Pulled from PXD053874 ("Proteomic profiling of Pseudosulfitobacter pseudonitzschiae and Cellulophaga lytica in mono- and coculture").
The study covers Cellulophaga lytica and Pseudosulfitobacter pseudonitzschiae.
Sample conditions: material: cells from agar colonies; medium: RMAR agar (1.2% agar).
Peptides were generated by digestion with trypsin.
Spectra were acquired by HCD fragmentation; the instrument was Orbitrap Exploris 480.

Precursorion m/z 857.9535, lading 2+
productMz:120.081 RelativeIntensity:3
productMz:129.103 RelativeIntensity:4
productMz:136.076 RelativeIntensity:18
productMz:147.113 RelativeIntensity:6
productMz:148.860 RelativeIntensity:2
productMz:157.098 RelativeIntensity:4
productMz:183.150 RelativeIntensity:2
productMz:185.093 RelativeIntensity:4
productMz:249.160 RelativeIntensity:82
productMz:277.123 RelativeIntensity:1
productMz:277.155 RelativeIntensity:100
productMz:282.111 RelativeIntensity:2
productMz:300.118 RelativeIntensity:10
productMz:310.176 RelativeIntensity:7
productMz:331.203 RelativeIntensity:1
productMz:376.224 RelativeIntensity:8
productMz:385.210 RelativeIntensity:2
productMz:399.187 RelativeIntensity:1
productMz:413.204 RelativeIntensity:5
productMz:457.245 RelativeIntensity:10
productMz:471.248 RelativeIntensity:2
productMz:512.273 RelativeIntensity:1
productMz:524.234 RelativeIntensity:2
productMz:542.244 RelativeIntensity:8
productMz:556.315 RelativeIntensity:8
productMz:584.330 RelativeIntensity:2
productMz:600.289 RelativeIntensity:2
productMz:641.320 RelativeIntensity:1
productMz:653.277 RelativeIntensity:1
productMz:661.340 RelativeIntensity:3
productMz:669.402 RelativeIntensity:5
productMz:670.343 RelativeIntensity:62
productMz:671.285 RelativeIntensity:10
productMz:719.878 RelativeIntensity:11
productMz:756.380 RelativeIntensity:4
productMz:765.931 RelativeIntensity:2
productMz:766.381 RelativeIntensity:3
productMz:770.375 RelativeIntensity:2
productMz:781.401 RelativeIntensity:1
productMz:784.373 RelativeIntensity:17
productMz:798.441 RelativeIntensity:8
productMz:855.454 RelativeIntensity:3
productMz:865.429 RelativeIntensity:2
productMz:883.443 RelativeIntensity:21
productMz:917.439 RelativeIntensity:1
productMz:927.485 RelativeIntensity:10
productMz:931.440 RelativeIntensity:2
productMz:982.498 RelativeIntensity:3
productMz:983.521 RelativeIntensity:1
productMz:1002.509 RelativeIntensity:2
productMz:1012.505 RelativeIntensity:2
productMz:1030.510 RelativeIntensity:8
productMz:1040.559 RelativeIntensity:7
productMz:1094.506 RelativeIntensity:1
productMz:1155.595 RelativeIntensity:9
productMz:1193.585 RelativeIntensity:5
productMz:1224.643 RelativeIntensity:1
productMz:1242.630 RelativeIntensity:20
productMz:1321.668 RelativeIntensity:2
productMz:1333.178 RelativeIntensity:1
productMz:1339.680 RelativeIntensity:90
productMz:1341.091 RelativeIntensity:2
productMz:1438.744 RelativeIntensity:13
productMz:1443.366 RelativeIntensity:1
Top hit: YIVPSDLEELVFYK (firm, 99%)
Mods: none | Elemental formula: C83H123N15O24 | Calculated mass: 1713.8865 Da | Share of listed intensity explained: 84% | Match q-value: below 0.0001 | Protein match: Arginase/agmatinase/formiminoglutamase (Celly_0760, F0RCB5) | Residues: 317-330 | Observed mass: 1713.892 Da | Order not fixed by the main ion series: Y1-I2
Annotated peaks:
147.11  y1
310.18  y2
457.25  y3
556.32  y4
669.40  y5
798.44  y6
927.49  y7
1040.56  y8
1155.60  y9
1242.63  y10
1339.68  y11
670.34  y11²⁺
1438.74  y12
719.88  y12²⁺
277.16  b2
376.22  b3
129.10  y1-H2O
512.27  y8-NH3²⁺
1321.67  y11-H2O
661.34  y11-H2O²⁺
249.16  a2
157.10  int PS-CO
185.09  int PS
282.11  int PSD-H2O
300.12  int PSD
399.19  int VPSD
413.20  int PSDL
471.25  int EELV
542.24  int PSDLE
671.29  int PSDLEE
120.08  F immonium
136.08  Y immonium